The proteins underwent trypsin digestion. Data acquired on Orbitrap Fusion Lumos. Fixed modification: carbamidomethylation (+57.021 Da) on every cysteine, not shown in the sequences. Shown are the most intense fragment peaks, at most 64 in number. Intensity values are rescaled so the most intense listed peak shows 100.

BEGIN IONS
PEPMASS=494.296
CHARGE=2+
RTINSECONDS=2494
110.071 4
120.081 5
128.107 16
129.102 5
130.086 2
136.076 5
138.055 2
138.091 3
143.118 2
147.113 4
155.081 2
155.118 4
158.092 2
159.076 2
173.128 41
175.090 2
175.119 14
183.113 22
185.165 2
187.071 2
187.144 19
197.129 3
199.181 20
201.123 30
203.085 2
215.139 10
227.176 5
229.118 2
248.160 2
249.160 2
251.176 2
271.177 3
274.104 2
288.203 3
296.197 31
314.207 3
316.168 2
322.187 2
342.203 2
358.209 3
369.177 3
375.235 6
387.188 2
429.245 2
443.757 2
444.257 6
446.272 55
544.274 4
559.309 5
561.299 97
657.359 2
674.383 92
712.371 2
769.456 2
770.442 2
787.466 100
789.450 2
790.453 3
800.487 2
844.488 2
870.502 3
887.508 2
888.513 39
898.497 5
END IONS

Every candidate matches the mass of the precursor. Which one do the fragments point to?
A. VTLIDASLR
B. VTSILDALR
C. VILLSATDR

It is A, VTLIDASLR. b and y ions that find a matching peak: 10 for A, 5 for B and 2 for C.

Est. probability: 99%
Labelled peaks:
175.12  y1
288.20  y2
375.24  y3
446.27  y4
561.30  y5
674.38  y6
787.47  y7
888.51  y8
201.12  b2
314.21  b3
158.09  y1-NH3
271.18  y2-NH3
358.21  y3-NH3
429.25  y4-NH3
544.27  y5-NH3
657.36  y6-NH3
769.46  y7-H2O
770.44  y7-NH3
870.50  y8-H2O
183.11  b2-H2O
296.20  b3-H2O
173.13  a2
159.08  internal AS
187.07  internal DA
187.14  internal TL-CO
197.13  internal TL-H2O
199.18  internal LI-CO
215.14  internal TL
227.18  internal LI
229.12  internal ID
274.10  internal DAS
342.20  internal LID
387.19  internal IDAS